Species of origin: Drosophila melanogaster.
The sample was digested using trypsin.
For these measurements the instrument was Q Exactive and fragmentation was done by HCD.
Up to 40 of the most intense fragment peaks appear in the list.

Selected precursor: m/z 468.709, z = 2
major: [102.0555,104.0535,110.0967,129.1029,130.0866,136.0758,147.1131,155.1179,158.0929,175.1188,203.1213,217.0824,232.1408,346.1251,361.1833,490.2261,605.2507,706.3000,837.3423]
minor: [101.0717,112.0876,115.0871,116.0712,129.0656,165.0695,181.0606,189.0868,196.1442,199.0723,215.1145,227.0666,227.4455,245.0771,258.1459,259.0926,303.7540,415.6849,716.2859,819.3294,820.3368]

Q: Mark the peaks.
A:
y1 175.1188
y2 232.1408
y3 361.1833
y4 490.2261
y5 605.2507
y6 706.3000
y7 837.3423
y1-NH3 158.0929
y2-NH3 215.1145
y7-H2O 819.3294
a2 203.1213
int. TD-CO 189.0868
int. TD-H2O 199.0723
int. TD 217.0824
int. DE-H2O 227.0666
int. DE 245.0771
int. EE 259.0926
int. TDE 346.1251
imm(E) 102.0555
imm(M) 104.0535
imm(R-NH3) 112.0876

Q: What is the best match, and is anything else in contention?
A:
#1 VMTDEEGR, probability 0.99

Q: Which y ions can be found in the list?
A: y1, y2, y3, y4, y5, y6 and y7.

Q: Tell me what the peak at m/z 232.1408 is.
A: That peak, m/z 232.1408, is y2: the last 2 residues (GR), charge 1+.

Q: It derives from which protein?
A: Polyadenylate-binding protein (pAbp, P21187), residues 318 to 325.

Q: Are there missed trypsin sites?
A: The peptide contains none.